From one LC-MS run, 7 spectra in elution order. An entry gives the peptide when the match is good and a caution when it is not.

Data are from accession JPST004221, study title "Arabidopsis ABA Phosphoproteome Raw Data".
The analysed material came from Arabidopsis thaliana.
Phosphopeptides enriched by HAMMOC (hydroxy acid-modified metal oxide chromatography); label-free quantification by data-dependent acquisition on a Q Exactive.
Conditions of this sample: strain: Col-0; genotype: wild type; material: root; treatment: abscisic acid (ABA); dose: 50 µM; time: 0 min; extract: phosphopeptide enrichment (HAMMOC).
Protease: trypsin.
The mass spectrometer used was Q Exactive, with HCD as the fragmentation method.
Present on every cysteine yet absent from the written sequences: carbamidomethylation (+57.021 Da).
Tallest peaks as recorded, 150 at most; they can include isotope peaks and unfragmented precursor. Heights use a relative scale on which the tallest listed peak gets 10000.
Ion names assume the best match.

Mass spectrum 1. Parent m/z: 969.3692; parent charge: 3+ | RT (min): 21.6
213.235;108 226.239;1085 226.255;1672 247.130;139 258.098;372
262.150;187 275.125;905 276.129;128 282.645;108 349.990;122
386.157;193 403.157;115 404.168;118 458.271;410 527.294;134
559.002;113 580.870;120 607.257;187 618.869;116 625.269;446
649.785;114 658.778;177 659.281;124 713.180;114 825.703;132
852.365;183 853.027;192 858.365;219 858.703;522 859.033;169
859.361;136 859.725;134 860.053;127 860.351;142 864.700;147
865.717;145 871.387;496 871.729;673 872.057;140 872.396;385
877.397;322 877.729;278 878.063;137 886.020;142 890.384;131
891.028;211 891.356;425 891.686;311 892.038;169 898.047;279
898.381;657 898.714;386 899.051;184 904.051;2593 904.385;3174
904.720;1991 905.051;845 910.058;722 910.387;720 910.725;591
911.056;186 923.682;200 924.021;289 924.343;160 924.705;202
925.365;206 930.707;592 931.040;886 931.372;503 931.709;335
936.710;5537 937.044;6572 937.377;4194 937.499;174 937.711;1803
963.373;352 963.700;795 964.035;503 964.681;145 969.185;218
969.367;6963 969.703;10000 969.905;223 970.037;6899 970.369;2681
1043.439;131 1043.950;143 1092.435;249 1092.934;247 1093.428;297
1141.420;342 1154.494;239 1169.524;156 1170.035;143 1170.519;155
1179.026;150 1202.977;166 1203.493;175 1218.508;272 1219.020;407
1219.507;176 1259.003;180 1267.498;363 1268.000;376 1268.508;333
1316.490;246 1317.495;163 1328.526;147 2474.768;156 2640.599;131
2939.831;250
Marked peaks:
m/z 262.150: y2
m/z 458.271: y4
m/z 625.269: y5
m/z 658.778: y10++
m/z 1316.490: y21++
m/z 923.682: y22+++
m/z 275.125: b2
m/z 404.168: b3
m/z 1141.420: b18++
m/z 527.294: y5-H3PO4
m/z 607.257: y5-H2O
m/z 1202.977: y20-H3PO4++
m/z 1267.498: y21-H3PO4++
m/z 386.157: b3-H2O
m/z 1092.435: b18-H3PO4++
m/z 247.130: a2
m/z 936.710: p-H3PO4+++
m/z 963.373: p-H2O+++
m/z 963.700: p-NH3+++
m/z 969.367: p+++
m/z 276.129: b2 iso1
m/z 659.281: y10++ iso1
m/z 924.021: y22+++ iso1
m/z 937.044: p-H3PO4+++ iso1
m/z 937.377: p-H3PO4+++ iso2
m/z 937.711: p-H3PO4+++ iso3
m/z 964.035: p-NH3+++ iso1
m/z 969.703: p+++ iso1
m/z 970.037: p+++ iso2
m/z 970.369: p+++ iso3
m/z 1092.934: b18-H3PO4++ iso1
m/z 1093.428: b18-H3PO4++ iso2
m/z 1268.000: y21-H3PO4++ iso1
m/z 1268.508: y21-H3PO4++ iso2
Call: HHES(ph)EYGTTHSEDRS(ph)PRDS(ph)PVSR
Reliability: possible, 40%
Other contenders: HHESEYGTTHS(ph)EDRS(ph)PRDS(ph)PVSR - unlikely, 20%; HHESEYGTT(ph)HSEDRS(ph)PRDS(ph)PVSR - unlikely, 10%; HHESEYGT(ph)THSEDRS(ph)PRDS(ph)PVSR - unlikely, 10%; another sequence or form - unlikely, 20%
Neutral mass: 2905.086 Da

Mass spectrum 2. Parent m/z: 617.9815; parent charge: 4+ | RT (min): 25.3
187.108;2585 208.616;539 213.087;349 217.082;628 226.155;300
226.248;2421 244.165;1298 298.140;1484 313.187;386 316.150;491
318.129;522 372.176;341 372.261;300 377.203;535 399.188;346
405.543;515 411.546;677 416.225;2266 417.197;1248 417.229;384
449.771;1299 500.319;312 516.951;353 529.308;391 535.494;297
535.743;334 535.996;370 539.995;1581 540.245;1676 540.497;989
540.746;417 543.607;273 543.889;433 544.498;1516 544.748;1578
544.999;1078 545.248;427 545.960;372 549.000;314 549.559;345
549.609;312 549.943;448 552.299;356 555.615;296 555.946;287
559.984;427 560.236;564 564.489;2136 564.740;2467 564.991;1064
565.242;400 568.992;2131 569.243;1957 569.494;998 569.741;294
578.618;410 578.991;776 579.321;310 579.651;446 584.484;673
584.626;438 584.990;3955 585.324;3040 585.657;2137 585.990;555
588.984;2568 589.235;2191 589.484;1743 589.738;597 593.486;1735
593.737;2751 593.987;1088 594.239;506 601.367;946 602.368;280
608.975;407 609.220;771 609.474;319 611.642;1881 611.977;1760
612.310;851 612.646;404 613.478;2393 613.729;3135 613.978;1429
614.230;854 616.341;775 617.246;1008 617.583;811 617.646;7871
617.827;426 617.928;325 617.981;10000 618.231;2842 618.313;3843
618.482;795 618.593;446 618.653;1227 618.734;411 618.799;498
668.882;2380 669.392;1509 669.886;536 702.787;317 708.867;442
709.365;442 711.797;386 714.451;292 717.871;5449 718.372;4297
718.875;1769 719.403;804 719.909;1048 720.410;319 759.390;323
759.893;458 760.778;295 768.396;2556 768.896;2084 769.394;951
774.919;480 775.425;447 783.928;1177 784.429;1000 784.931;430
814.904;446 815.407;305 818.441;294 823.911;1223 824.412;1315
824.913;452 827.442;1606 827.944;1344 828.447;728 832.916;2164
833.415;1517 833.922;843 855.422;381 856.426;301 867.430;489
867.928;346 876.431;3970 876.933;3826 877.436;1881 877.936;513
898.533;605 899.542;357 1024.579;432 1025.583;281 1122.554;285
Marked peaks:
m/z 416.225: y4
m/z 208.616: y4++
m/z 529.308: y5
m/z 616.341: y6
m/z 377.203: y7++
m/z 552.299: y10++
m/z 411.546: y11+++
m/z 593.486: p-H3PO4++++
m/z 613.478: p-H2O++++
m/z 613.729: p-NH3++++
m/z 617.981: p++++
m/z 417.229: y4 iso1
m/z 593.737: p-H3PO4++++ iso1
m/z 593.987: p-H3PO4++++ iso2
m/z 594.239: p-H3PO4++++ iso3
m/z 613.978: p-NH3++++ iso1
m/z 614.230: p-NH3++++ iso2
m/z 618.231: p++++ iso1
m/z 618.482: p++++ iso2
m/z 618.734: p++++ iso3
Call: EGYRS(ph)S(ph)DS(ph)DERGHHSLPGSR
Reliability: possible, 40%
Other contenders: EGY(ph)RSS(ph)DS(ph)DERGHHSLPGSR - unlikely, 5%; EGY(ph)RS(ph)SDS(ph)DERGHHSLPGSR - unlikely, 5%; another sequence or form - possible, 50%
Neutral mass: 2467.897 Da

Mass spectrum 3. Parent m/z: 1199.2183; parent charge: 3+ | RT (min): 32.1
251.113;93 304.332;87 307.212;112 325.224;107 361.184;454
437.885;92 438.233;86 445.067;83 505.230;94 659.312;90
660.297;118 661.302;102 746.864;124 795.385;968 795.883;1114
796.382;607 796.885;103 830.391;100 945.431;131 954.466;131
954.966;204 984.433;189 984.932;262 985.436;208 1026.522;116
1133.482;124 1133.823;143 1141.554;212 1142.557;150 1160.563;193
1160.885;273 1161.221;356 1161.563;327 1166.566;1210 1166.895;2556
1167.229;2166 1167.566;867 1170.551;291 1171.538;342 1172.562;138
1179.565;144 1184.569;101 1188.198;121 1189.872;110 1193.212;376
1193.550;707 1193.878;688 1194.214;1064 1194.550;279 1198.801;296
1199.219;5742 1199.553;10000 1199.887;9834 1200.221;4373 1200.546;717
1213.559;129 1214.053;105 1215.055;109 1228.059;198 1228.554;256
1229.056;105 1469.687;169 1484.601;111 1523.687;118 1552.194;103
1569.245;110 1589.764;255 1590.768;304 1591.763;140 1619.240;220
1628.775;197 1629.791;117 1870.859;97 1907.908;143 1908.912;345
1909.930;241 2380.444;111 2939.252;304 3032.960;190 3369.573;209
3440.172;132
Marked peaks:
m/z 361.184: y3
m/z 659.312: y6
m/z 945.431: y9
m/z 1170.551: y11
m/z 746.864: y14++
m/z 1589.764: y15
m/z 795.385: y15++
m/z 984.433: y18++
m/z 1228.059: y23++
m/z 325.224: b3
m/z 1026.522: b10
m/z 1141.554: b11
m/z 1628.775: b16
m/z 1213.559: b23++
m/z 3369.573: y33-H3PO4
m/z 307.212: b3-H2O
m/z 1908.912: b19-H3PO4
m/z 954.966: b19-H3PO4++
m/z 1552.194: b30-H2O++
m/z 1569.245: b31-H3PO4++
m/z 1166.566: p-H3PO4+++
m/z 1193.212: p-H2O+++
m/z 1199.219: p+++
m/z 795.883: y15++ iso1
m/z 796.382: y15++ iso2
m/z 796.885: y15++ iso3
m/z 984.932: y18++ iso1
m/z 985.436: y18++ iso2
m/z 1142.557: b11 iso1
m/z 1166.895: p-H3PO4+++ iso1
m/z 1167.229: p-H3PO4+++ iso2
m/z 1167.566: p-H3PO4+++ iso3
m/z 1193.550: p-H2O+++ iso1
m/z 1193.878: p-H2O+++ iso2
m/z 1194.214: p-H2O+++ iso3
m/z 1199.553: p+++ iso1
m/z 1199.887: p+++ iso2
m/z 1200.221: p+++ iso3
m/z 1214.053: b23++ iso1
m/z 1228.554: y23++ iso1
m/z 1229.056: y23++ iso2
m/z 1590.768: y15 iso1
m/z 1591.763: y15 iso2
m/z 1629.791: b16 iso1
m/z 1909.930: b19-H3PO4 iso1
Call: KPVQSENGSVN(deam)GNTSKPNS(ph)PPPQPQSQAPSNGER
Reliability: probable, 90%
Neutral mass: 3594.633 Da

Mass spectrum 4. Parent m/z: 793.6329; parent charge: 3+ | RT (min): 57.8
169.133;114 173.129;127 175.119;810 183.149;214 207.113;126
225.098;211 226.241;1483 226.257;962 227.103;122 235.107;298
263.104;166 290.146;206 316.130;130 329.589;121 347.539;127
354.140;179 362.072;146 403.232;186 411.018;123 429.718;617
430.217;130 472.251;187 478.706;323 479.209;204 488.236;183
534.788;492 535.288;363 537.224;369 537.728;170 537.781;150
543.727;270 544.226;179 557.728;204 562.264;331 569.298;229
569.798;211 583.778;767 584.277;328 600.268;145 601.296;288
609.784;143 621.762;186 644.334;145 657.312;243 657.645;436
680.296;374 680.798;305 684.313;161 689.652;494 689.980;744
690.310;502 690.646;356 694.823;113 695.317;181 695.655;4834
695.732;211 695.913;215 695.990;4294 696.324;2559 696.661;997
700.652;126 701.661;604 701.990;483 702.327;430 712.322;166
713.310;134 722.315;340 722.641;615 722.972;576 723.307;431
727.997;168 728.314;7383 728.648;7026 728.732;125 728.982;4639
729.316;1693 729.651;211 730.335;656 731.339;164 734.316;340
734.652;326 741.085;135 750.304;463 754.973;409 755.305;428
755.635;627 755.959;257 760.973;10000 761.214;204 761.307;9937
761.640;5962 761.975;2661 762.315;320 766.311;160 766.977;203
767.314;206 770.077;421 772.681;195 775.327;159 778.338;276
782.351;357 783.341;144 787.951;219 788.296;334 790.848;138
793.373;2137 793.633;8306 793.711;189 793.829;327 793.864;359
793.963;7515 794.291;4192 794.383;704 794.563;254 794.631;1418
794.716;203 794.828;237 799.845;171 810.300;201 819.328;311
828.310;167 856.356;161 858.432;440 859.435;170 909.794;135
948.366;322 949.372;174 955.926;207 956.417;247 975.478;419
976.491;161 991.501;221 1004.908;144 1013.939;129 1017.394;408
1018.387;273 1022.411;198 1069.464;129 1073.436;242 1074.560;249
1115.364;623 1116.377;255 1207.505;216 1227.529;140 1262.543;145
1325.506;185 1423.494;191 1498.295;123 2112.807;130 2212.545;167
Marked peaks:
m/z 175.119: y1
m/z 290.146: y2
m/z 403.232: y3
m/z 828.310: y6
m/z 478.706: y7++
m/z 583.778: y9++
m/z 263.104: b2
m/z 750.304: b6
m/z 1423.494: b11
m/z 472.251: y4-H3PO4
m/z 601.296: y5-H3PO4
m/z 730.335: y6-H3PO4
m/z 810.300: y6-H2O
m/z 858.432: y7-H3PO4
m/z 429.718: y7-H3PO4++
m/z 534.788: y9-H3PO4++
m/z 766.311: y12-H3PO4++
m/z 819.328: b7-H3PO4
m/z 948.366: b8-H3PO4
m/z 1115.364: b9-H3PO4
m/z 1325.506: b11-H3PO4
m/z 856.356: b14-H3PO4++
m/z 235.107: a2
m/z 722.315: a6
m/z 760.973: p-H3PO4+++
m/z 787.951: p-NH3+++
m/z 793.633: p+++
m/z 430.217: y7-H3PO4++ iso1
m/z 479.209: y7++ iso1
m/z 535.288: y9-H3PO4++ iso1
m/z 584.277: y9++ iso1
m/z 731.339: y6-H3PO4 iso1
m/z 761.307: p-H3PO4+++ iso1
m/z 761.640: p-H3PO4+++ iso2
m/z 761.975: p-H3PO4+++ iso3
m/z 859.435: y7-H3PO4 iso1
m/z 949.372: b8-H3PO4 iso1
m/z 1116.377: b9-H3PO4 iso1
Call: DFSREDS(ph)ES(ph)PIKEES(ph)LDR
Reliability: confident, 99%
Neutral mass: 2377.877 Da

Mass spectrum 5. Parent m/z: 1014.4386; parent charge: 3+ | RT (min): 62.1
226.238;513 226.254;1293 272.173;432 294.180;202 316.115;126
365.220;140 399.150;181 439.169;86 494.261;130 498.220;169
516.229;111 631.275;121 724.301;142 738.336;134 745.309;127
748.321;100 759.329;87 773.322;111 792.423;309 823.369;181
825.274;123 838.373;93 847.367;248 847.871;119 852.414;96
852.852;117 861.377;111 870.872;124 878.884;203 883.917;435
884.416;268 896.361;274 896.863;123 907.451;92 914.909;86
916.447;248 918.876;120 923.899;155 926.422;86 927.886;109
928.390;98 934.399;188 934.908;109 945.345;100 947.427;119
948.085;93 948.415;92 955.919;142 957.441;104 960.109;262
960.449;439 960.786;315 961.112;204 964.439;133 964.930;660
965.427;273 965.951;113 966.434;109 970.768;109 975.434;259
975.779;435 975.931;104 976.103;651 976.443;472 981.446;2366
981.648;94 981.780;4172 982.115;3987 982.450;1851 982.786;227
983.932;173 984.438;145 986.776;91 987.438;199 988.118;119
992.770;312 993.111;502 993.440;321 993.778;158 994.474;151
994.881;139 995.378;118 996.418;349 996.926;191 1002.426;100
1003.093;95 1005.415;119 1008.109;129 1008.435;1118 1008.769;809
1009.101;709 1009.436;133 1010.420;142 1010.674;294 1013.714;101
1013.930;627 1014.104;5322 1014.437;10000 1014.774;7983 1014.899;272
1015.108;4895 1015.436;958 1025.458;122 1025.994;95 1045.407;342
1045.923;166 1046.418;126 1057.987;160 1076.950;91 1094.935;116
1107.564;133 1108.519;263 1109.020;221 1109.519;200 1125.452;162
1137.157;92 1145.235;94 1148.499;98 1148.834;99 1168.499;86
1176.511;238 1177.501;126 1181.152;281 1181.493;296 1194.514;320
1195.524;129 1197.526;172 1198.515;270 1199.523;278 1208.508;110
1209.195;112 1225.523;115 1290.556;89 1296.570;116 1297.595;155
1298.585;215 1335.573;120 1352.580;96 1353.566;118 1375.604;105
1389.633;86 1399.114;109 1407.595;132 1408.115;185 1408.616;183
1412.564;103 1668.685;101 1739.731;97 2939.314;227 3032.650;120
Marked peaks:
m/z 294.180: y2
m/z 365.220: y3
m/z 494.261: y4
m/z 792.423: y7
m/z 907.451: y8
m/z 994.474: y9
m/z 1107.564: y10
m/z 923.899: y16++
m/z 1148.499: y20++
m/z 745.309: b7
m/z 1194.514: b11
m/z 748.321: b14++
m/z 1225.523: y22-H2O++
m/z 1176.511: b11-H2O
m/z 1168.499: b22-H3PO4++
m/z 981.446: p-H3PO4+++
m/z 992.770: p-CH4SO+++
m/z 1008.435: p-NH3+++
m/z 1014.104: p+++
m/z 981.780: p-H3PO4+++ iso1
m/z 982.115: p-H3PO4+++ iso2
m/z 982.450: p-H3PO4+++ iso3
m/z 993.111: p-CH4SO+++ iso1
m/z 993.440: p-CH4SO+++ iso2
m/z 993.778: p-CH4SO+++ iso3
m/z 1008.769: p-NH3+++ iso1
m/z 1009.101: p-NH3+++ iso2
m/z 1009.436: p-NH3+++ iso3
m/z 1014.437: p+++ iso1
m/z 1014.774: p+++ iso2
m/z 1015.108: p+++ iso3
m/z 1195.524: b11 iso1
Call: KSNENGDTPNHPM(ox)GQT(ph)ELSDGQLEAFK via the M+1 peak
Reliability: likely, 75%
Other contenders: KSNENGDT(ph)PNHPM(ox)GQTELSDGQLEAFK via the M+1 peak - unlikely, 5%; another sequence or form - unlikely, 20%
Neutral mass: 3040.294 Da (M+1 peak)

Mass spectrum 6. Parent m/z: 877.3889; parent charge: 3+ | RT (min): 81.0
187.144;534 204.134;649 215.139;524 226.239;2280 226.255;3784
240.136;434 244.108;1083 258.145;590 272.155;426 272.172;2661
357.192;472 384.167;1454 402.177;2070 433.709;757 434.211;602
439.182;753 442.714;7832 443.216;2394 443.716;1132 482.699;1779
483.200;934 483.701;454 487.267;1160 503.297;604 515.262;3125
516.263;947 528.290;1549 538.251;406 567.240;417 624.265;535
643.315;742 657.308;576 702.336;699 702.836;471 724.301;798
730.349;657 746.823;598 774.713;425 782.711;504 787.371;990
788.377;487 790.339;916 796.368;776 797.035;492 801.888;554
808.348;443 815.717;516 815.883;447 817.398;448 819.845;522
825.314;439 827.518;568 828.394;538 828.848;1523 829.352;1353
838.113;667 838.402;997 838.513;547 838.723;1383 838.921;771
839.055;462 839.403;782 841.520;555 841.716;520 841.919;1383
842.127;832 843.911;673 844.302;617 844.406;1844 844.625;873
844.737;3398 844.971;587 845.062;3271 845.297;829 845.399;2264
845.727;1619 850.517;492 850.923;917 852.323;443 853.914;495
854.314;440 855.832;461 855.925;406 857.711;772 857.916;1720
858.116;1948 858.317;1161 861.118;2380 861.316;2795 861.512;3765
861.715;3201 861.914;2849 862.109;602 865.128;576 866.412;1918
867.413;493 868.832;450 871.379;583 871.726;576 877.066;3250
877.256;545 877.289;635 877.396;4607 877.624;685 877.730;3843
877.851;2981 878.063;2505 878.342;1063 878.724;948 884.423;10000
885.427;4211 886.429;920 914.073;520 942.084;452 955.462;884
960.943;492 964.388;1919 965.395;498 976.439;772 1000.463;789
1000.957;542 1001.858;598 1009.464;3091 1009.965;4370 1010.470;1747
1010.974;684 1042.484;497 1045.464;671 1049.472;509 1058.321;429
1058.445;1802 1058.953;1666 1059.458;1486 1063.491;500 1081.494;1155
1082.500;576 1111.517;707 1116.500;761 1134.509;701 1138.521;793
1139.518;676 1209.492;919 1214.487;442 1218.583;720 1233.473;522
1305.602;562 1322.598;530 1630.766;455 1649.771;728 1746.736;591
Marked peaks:
m/z 272.172: y2
m/z 528.290: y4
m/z 643.315: y5
m/z 730.349: y6
m/z 787.371: y7
m/z 884.423: y8
m/z 442.714: y8++
m/z 955.462: y9
m/z 1042.484: y10
m/z 1209.492: y11
m/z 746.823: y14++
m/z 1058.445: y21++
m/z 244.108: b2
m/z 357.192: b3
m/z 515.262: b5
m/z 838.402: b8
m/z 1081.494: b11
m/z 1138.521: b12
m/z 1322.598: b14
m/z 1746.736: b18
m/z 866.412: y8-H2O
m/z 433.709: y8-H2O++
m/z 1111.517: y11-H3PO4
m/z 960.943: y20-H3PO4++
m/z 1009.464: y21-H3PO4++
m/z 1063.491: b11-H2O
m/z 487.267: a5
m/z 844.737: p-H3PO4+++
m/z 871.379: p-H2O+++
m/z 240.136: GIS-H2O internal
m/z 258.145: GIS internal
m/z 439.182: PPEN(deam) internal
m/z 567.240: PPEN(deam)GA internal
m/z 434.211: y8-H2O++ iso1
m/z 443.216: y8++ iso1
m/z 443.716: y8++ iso2
m/z 516.263: b5 iso1
m/z 788.377: y7 iso1
m/z 867.413: y8-H2O iso1
m/z 885.427: y8 iso1
m/z 886.429: y8 iso2
m/z 1009.965: y21-H3PO4++ iso1
m/z 1010.470: y21-H3PO4++ iso2
m/z 1010.974: y21-H3PO4++ iso3
m/z 1058.953: y21++ iso1
m/z 1059.458: y21++ iso2
m/z 1082.500: b11 iso1
m/z 1139.518: b12 iso1
Call: WGISAPPEN(deam)GAGPSVS(ph)SAPGSDQQPR
Reliability: probable, 90%
Neutral mass: 2629.145 Da

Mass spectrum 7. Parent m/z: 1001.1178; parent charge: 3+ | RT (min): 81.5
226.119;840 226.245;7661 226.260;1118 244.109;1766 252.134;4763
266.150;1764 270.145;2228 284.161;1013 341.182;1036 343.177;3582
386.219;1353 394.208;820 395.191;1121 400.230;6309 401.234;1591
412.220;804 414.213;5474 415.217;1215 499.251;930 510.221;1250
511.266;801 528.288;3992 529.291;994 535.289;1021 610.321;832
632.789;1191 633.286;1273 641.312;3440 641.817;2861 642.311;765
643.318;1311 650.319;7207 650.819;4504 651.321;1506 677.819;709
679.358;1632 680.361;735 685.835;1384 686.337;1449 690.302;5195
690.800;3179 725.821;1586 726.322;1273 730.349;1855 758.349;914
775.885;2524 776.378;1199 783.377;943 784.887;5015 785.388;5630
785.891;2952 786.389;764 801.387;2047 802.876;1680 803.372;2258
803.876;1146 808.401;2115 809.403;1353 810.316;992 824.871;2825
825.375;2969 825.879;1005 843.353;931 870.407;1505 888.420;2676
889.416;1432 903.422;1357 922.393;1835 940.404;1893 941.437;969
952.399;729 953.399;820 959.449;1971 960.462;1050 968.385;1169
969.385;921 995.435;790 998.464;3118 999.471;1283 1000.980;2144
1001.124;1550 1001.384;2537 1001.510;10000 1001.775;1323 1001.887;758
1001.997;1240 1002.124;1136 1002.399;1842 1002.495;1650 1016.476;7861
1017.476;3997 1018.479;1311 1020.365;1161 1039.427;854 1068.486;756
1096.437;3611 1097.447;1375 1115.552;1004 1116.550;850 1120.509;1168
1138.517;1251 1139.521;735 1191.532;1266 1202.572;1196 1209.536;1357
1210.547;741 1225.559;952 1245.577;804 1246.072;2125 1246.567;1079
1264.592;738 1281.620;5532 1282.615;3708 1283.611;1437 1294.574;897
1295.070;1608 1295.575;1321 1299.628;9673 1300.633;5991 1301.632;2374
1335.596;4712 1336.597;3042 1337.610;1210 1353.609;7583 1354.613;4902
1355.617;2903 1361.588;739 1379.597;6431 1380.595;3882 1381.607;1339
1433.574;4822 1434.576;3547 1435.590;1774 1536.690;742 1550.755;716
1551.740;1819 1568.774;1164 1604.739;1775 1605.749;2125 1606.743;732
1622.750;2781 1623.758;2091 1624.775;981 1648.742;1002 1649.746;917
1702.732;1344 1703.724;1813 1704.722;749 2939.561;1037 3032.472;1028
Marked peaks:
m/z 400.230: y3
m/z 528.288: y4
m/z 643.318: y5
m/z 730.349: y6
m/z 801.387: y7
m/z 968.385: y8
m/z 1039.427: y9
m/z 1096.437: y10
m/z 1379.597: y13
m/z 690.302: y13++
m/z 725.821: y14++
m/z 1648.742: y16
m/z 824.871: y16++
m/z 1294.574: y27++
m/z 244.109: b2
m/z 343.177: b3
m/z 414.213: b4
m/z 511.266: b5
m/z 679.358: b7
m/z 808.401: b8
m/z 1138.517: b12
m/z 1225.559: b13
m/z 1353.609: b15
m/z 1622.750: b18
m/z 783.377: y7-H2O
m/z 870.407: y8-H3PO4
m/z 941.437: y9-H3PO4
m/z 998.464: y10-H3PO4
m/z 1281.620: y13-H3PO4
m/z 1361.588: y13-H2O
m/z 641.312: y13-H3PO4++
m/z 1550.755: y16-H3PO4
m/z 775.885: y16-H3PO4++
m/z 1702.732: y17-NH3
m/z 1245.577: y27-H3PO4++
m/z 1120.509: b12-H2O
m/z 1335.596: b15-H2O
m/z 1604.739: b18-H2O
m/z 386.219: a4
m/z 995.435: p-NH3+++
m/z 1001.124: p+++
m/z 226.119: QP internal
m/z 252.134: APT-H2O internal
m/z 266.150: APP internal
m/z 270.145: APT internal
m/z 284.161: PSV internal
m/z 341.182: APTA internal
m/z 395.191: PPAE internal
m/z 412.220: PSVGA internal
m/z 510.221: PPAEN(deam) internal
m/z 401.234: y3 iso1
m/z 415.217: b4 iso1
m/z 529.291: y4 iso1
m/z 641.817: y13-H3PO4++ iso1
m/z 680.361: b7 iso1
m/z 690.800: y13++ iso1
m/z 726.322: y14++ iso1
m/z 809.403: b8 iso1
m/z 825.375: y16++ iso1
m/z 825.879: y16++ iso2
m/z 969.385: y8 iso1
m/z 999.471: y10-H3PO4 iso1
m/z 1097.447: y10 iso1
m/z 1139.521: b12 iso1
m/z 1246.072: y27-H3PO4++ iso1
m/z 1246.567: y27-H3PO4++ iso2
m/z 1282.615: y13-H3PO4 iso1
m/z 1283.611: y13-H3PO4 iso2
m/z 1295.070: y27++ iso1
m/z 1295.575: y27++ iso2
m/z 1336.597: b15-H2O iso1
m/z 1337.610: b15-H2O iso2
m/z 1354.613: b15 iso1
m/z 1355.617: b15 iso2
m/z 1380.595: y13 iso1
m/z 1381.607: y13 iso2
m/z 1605.749: b18-H2O iso1
m/z 1606.743: b18-H2O iso2
m/z 1623.758: b18 iso1
m/z 1624.775: b18 iso2
m/z 1649.746: y16 iso1
m/z 1703.724: y17-NH3 iso1
m/z 1704.722: y17-NH3 iso2
Call: WGVAPPAEN(deam)GSASGAPTAPSVGAS(ph)ASDQPQR
Reliability: probable, 90%
Neutral mass: 3000.332 Da